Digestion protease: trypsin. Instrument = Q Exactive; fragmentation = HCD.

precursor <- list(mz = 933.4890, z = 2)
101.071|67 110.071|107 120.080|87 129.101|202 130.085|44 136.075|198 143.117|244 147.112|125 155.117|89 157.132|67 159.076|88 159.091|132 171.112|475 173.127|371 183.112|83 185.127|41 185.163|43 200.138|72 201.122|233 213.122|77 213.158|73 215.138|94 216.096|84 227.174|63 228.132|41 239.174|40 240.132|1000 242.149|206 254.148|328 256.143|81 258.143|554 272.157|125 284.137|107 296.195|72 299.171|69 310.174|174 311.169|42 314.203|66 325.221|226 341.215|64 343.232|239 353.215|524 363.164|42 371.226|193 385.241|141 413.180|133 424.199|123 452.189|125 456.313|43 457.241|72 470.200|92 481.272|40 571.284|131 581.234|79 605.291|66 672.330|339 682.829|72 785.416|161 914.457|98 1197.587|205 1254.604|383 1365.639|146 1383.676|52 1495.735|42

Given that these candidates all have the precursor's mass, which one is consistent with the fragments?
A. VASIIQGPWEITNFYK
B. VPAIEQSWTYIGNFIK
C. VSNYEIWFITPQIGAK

A

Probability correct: 0.99
Peak labels: 101.07 (Imm-Q) | 120.08 (Imm-F) | 129.10 (y1-18) | 130.09 (y1-17) | 136.08 (Imm-Y) | 143.12 (a2) | 147.11 (y1) | 159.08 (internal AS) | 159.09 (Imm-W) | 171.11 (b2) | 173.13 (internal SI-28) | 183.11 (internal SI-18) | 201.12 (internal SI) | 215.14 (internal IT) | 216.10 (internal TN) | 227.17 (internal II) | 240.13 (b3-18) | 242.15 (internal IQ) | 254.15 (internal ASI-18) | 256.14 (internal PW-28) | 258.14 (b3) | 272.16 (internal ASI) | 284.14 (internal PW) | 296.20 (internal SII-18) | 299.17 (internal IQG) | 310.17 (y2) | 314.20 (internal SII) | 343.23 (a4) | 353.22 (b4-18) | 363.16 (internal TNF) | 371.23 (b4) | 385.24 (internal ASII) | 413.18 (internal PWE) | 457.24 (y3) | 470.20 (internal GPWE) | 571.28 (y4) | 672.33 (y5) | 682.83 (y11-18^2) | 785.42 (y6) | 914.46 (y7) | 1197.59 (y9) | 1254.60 (y10) | 1365.64 (y11-17) | 1495.74 (y12)